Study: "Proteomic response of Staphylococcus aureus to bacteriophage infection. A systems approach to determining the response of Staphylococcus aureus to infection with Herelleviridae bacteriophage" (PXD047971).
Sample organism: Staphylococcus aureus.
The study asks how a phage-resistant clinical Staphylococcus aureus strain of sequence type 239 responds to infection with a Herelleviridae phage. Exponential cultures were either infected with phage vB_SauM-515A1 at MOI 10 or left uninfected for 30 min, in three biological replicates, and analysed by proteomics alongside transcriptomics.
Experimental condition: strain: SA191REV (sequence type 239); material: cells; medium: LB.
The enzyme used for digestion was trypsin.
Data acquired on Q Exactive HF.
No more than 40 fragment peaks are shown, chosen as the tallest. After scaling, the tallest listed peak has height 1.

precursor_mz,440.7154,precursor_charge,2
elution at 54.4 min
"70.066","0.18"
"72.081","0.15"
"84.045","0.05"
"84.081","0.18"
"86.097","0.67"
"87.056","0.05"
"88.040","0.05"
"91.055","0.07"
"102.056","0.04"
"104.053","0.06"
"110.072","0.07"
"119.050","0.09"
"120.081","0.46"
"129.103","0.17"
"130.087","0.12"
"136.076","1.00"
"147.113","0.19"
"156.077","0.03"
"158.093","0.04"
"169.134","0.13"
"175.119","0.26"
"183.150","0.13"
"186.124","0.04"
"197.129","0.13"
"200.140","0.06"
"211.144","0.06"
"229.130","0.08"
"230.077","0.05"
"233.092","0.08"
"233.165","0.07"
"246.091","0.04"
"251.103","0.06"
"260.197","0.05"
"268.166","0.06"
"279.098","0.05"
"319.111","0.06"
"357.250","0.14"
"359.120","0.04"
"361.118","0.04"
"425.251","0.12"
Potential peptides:
  YDMNPIK - 98%
Theoretical neutral mass: 879.4160 Da; Mass error: +0.2 ppm; Matched intensity: 60%; Bonds covered: 4 of 6; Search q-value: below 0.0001; Order not fixed by the main ion series: Y1-D2, M3-N4
Identified fragments:
"70.066","0.18" "Imm-P"
"72.081","0.15" "?"
"84.045","0.05" "?"
"84.081","0.18" "Imm-K-NH3"
"86.097","0.67" "Imm-L/I"
"87.056","0.05" "Imm-N"
"88.040","0.05" "Imm-D"
"91.055","0.07" "?"
"102.056","0.04" "?"
"104.053","0.06" "Imm-M"
"110.072","0.07" "?"
"119.050","0.09" "?"
"120.081","0.46" "?"
"129.103","0.17" "y1-H2O"
"130.087","0.12" "y1-NH3"
"136.076","1.00" "Imm-Y"
"147.113","0.19" "y1"
"156.077","0.03" "?"
"158.093","0.04" "?"
"169.134","0.13" "?"
"175.119","0.26" "?"
"183.150","0.13" "int(PI-CO)"
"186.124","0.04" "?"
"197.129","0.13" "?"
"200.140","0.06" "?"
"211.144","0.06" "int(PI)"
"229.130","0.08" "?"
"230.077","0.05" "?"
"233.092","0.08" "?"
"233.165","0.07" "?"
"246.091","0.04" "int(MN)"
"251.103","0.06" "a2"
"260.197","0.05" "y2"
"268.166","0.06" "?"
"279.098","0.05" "b2"
"319.111","0.06" "?"
"357.250","0.14" "y3"
"359.120","0.04" "?"
"361.118","0.04" "int(DMN)"
"425.251","0.12" "?"